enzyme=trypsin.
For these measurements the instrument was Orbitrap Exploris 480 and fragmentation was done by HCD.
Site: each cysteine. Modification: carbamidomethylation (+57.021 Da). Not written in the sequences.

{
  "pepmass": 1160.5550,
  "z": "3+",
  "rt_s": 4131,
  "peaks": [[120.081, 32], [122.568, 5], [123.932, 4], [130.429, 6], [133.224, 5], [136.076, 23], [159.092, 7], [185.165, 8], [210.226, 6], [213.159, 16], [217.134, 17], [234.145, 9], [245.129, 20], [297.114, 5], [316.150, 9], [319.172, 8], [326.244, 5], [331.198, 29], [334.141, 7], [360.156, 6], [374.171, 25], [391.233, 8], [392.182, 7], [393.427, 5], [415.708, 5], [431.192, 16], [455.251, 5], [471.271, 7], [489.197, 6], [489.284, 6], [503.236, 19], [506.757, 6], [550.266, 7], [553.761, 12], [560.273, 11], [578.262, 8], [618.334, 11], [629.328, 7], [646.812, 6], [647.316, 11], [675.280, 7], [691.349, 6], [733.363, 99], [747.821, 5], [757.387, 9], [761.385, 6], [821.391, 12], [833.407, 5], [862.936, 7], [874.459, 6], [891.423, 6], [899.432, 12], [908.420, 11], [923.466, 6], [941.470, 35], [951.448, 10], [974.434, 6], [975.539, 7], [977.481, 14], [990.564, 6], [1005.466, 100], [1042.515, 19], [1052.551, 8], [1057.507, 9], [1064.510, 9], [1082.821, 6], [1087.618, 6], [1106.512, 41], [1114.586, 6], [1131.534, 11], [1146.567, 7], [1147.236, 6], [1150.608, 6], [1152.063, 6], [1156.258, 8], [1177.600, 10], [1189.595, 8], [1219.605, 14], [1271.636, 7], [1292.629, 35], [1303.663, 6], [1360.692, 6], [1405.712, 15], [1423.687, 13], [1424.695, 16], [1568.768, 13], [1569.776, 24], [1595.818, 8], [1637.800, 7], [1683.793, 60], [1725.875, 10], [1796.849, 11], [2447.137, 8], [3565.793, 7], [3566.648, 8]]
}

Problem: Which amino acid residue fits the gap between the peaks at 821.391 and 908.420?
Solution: Gap: 87.029 | Match: serine (S) | Residue mass: 87.032

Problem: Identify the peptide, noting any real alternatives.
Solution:
* RTNVFDPFSLDLYDPFEGFLTPSGM(ox)TNAPSK: 99%

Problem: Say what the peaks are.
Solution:
immonium F	120.081
immonium Y	136.076
internal PF-CO	217.134
y2	234.145
internal PF	245.129
internal SLD	316.150
y3	331.198
internal FEG	334.141
internal FDP	360.156
y7-NH3++	374.171
internal DLY	392.182
b7++	415.708
internal PFEG	431.192
b4	471.271
internal DPFE	489.197
y10++	503.236
y11++	553.761
internal PFSLD	560.273
internal PFEGF	578.262
b5	618.334
b11++	646.812
internal PFEGFL	691.349
b6	733.363
y8-CH4SO	757.387
y8	821.391
b14-H2O++	833.407
y9	908.420
y10-CH4SO	941.470
b8	977.481
y10	1005.466
y11-CH4SO	1042.515
b18++	1057.507
b9	1064.510
y11	1106.512
b10	1177.600
y12	1219.605
b11	1292.629
b12	1405.712
y14	1423.687
y14 isotope	1424.695
b13	1568.768
b14	1683.793
y17	1796.849

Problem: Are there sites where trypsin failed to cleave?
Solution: 1 missed, following R1.